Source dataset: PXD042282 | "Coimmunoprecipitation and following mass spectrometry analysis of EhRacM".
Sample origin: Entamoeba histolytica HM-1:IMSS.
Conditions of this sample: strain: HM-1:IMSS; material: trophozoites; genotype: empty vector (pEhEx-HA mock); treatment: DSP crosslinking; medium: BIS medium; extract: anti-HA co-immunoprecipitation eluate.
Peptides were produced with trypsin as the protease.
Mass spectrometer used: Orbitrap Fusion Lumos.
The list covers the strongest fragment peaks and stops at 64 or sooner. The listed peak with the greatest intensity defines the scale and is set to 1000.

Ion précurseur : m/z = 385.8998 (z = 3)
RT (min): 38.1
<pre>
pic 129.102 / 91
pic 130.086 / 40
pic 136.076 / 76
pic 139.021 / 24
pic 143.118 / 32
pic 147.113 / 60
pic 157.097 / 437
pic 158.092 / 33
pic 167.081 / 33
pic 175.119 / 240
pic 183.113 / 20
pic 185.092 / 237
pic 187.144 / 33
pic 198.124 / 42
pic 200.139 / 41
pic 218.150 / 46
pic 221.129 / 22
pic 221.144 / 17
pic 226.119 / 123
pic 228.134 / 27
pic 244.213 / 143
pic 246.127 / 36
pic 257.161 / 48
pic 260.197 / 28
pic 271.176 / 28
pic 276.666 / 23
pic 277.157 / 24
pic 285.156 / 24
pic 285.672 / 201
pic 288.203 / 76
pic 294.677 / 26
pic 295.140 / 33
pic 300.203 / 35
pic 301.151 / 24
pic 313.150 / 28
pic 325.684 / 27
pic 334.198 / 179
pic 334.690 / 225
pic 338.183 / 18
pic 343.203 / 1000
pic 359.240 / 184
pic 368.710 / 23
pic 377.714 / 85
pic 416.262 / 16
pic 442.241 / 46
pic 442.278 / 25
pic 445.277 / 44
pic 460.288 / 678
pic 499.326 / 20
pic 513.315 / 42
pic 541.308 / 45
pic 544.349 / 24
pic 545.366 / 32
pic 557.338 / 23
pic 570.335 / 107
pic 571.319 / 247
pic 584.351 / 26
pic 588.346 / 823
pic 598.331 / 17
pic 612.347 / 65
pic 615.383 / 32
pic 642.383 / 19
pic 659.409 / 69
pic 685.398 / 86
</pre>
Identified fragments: y(1) +K 147.113, y(2) +A 218.150, y(4) +NI 445.277, y(5) +V 544.349, y(6) +A 615.383, b(4) 442.241, b(5) +V 541.308, b(6) +A 612.347, y(1)-H2O 129.102, y(1)-NH3 130.086, y(2)-H2O 200.139, a(5) 513.315, a(6) 584.351
Sequence: IRDGVAVNIAK
Probability: 90%
Elemental formula: C50H90N16O15; Calculated monoisotopic mass: 1154.6772 Da; Precursor error: +0.4 ppm; Matched intensity: 9%; Bond coverage: 6 of 10; Precursor neutral mass: 1154.678 Da